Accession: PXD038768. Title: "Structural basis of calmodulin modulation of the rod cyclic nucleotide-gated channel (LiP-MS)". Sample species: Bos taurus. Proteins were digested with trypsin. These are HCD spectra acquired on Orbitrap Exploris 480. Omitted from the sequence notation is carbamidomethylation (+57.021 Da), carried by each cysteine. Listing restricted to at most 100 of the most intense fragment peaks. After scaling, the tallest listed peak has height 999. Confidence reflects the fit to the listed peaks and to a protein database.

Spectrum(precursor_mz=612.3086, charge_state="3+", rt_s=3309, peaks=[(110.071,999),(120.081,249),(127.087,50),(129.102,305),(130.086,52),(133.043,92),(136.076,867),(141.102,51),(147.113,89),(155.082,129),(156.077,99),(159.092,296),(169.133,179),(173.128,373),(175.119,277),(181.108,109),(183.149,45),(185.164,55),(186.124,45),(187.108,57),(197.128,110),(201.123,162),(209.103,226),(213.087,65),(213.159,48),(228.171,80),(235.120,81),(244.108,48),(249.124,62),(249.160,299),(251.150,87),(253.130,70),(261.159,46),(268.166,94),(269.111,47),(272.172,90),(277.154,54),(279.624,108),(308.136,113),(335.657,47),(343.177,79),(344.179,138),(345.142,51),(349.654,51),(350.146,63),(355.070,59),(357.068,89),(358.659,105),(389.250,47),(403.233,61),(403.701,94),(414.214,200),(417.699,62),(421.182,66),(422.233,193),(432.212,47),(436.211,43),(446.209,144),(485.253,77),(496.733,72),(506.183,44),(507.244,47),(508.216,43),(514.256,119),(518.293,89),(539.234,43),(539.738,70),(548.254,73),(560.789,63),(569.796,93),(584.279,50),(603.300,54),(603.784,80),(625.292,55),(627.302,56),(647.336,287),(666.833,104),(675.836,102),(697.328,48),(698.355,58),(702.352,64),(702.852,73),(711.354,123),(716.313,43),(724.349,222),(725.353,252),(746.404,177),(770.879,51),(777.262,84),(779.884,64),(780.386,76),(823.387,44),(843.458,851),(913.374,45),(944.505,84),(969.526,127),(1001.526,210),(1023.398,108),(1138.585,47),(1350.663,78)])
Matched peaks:
y1+ +R: 175.119
y3+ +TL: 389.250
y4+ +E: 518.293
y5+ +E: 647.336
y6+ +V: 746.404
y7+ +P: 843.458
y7++: 422.233
y8+ +T: 944.505
y9+ +G: 1001.526
y10+ +H: 1138.585
y10++: 569.796
y12+ +PD: 1350.663
y12++: 675.836
y13++ +A: 711.354
y14++ +H: 779.884
b2+ +YL: 277.154
b3+ +H: 414.214
b4+ +A: 485.253
b6+ +PD: 697.328
b7++ +H: 417.699
b8++ +G: 446.209
b9++ +T: 496.733
y3-H2O++: 186.124
y10-H2O++: 560.789
y12-H2O++: 666.833
y13-H2O++: 702.352
y14-H2O++: 770.879
a2+: 249.160
int. PV-CO: 169.133
int. HA-CO: 181.108
int. PV: 197.128
int. HA: 209.103
int. PD: 213.087
int. LH: 251.150
int. ETL: 344.179
int. PDH: 350.146
int. HAPD: 421.182
int. PDHGT: 508.216
H immonium: 110.071
Y immonium: 136.076
y13-H2O++ isotope: 702.852
y14++ isotope: 780.386
Top candidate: YLHAPDHGTPVEETLR
Confidence: high
Molecular formula: C81H123N23O26; Precursor error: +1.6 ppm; Backbone bonds with an ion: 12 of 15; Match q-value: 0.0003; Measured neutral mass: 1833.904 Da; Order not fixed by the main ion series: Y1-L2, P5-D6, T14-L15